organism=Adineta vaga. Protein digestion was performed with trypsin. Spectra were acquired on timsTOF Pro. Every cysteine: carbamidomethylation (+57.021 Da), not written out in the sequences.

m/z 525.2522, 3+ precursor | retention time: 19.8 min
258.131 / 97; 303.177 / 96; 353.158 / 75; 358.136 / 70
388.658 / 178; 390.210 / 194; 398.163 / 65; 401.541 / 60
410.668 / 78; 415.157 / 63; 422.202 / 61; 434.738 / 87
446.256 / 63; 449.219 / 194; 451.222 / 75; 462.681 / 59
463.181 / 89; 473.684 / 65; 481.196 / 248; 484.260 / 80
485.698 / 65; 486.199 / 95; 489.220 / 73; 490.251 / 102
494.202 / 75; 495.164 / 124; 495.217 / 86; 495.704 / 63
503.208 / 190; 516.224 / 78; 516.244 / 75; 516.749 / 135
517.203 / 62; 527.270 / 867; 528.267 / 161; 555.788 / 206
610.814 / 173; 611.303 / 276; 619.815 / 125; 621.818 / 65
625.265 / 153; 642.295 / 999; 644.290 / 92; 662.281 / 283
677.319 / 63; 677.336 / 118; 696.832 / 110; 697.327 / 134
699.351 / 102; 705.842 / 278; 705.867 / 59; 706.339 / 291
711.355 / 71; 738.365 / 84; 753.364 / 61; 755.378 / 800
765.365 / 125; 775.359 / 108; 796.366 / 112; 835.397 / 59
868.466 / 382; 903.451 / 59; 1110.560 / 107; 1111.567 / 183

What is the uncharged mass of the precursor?
1572.735 Da, which is the difference m/z − 1.00728 multiplied by 3.

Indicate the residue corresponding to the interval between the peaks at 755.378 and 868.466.
The match is leucine or isoleucine (L/I): gap 113.088, residue mass 113.084.

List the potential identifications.
YGDQGGQLIDHSQR (firm)

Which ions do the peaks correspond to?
{"y2": 303.177, "y3": 390.210, "y4": 527.270, "y5": 642.295, "y6": 755.378, "y7": 868.466, "y7++": 434.738, "y10": 1110.560, "y10++": 555.788, "y11++": 619.815, "y12++": 677.336, "y13++": 705.842, "y5-NH3": 625.265, "y8-NH3++": 490.251, "y11-H2O++": 610.814, "y11-NH3++": 611.303, "y13-H2O++": 696.832, "y13-NH3++": 697.327, "internal HSQ": 353.158, "internal GDQG": 358.136, "y13++ iso1": 706.339}

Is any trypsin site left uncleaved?
The peptide contains none.

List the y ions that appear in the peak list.
y2, y3, y4, y5, y6, y7, y10, y11, y12 and y13.